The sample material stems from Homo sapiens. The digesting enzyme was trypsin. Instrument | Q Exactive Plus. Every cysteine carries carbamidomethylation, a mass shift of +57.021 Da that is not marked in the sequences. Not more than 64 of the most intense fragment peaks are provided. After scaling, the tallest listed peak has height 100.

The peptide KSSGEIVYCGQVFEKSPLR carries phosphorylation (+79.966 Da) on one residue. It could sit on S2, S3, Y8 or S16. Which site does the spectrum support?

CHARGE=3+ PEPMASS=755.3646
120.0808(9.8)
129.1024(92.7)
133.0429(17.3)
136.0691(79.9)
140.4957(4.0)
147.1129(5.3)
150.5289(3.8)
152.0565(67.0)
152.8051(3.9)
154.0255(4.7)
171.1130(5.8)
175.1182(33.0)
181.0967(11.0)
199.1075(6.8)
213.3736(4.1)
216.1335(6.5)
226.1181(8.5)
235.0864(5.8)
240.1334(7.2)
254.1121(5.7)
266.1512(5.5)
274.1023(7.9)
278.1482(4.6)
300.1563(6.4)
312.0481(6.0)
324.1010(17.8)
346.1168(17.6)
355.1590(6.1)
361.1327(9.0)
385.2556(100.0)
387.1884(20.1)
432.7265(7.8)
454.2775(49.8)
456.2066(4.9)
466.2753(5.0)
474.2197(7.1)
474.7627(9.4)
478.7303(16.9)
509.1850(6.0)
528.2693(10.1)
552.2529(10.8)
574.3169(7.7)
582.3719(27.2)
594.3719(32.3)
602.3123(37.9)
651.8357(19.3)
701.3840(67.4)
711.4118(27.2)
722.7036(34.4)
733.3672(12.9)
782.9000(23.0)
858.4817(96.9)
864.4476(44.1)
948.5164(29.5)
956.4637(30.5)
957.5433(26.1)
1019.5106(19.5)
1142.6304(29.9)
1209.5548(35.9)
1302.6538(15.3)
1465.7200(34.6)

It sits on S16: KSSGEIVYCGQVFEKS(+79.97)PLR. Placement on S16 fits b8 at 864.4476, y7 at 956.4637 and b11 at 1209.5548; placement on Y8 does not. Looking at b6 at 602.3123, b7 at 701.3840 and b8 at 864.4476, the match is with S16, not with S3. The ion evidence from b6 at 602.3123, b7 at 701.3840 and b8 at 864.4476 matches a modified S16 and not a modification on S2.

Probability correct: 0.99
Peak identities: y1 175.12, y3 385.26, y4 552.25, y7 956.46, y7^2 478.73, y8^2 528.27, b2 216.13, b6 602.31, b7 701.38, b8 864.45, b8^2 432.73, b11 1209.55, y4-H3PO4 454.28, y5-H3PO4 582.37, y6-H3PO4 711.41, y7-H3PO4 858.48, y8-H3PO4 957.54, y10-H3PO4 1142.63, y11-H3PO4 1302.65, y11-H3PO4^2 651.84, y12-H3PO4 1465.72, y12-H3PO4^2 733.37, y13-H3PO4^2 782.90, y18-H3PO4^2 1019.51, b2-NH3 199.11, a6 574.32, parent-H3PO4^3 722.70, internal-SGE 274.10, internal-GEI 300.16, internal-YC 324.10, internal-CGQ 346.12, internal-SSGE 361.13, internal-SGEI 387.19, imm(F) 120.08, imm(C(cam)) 133.04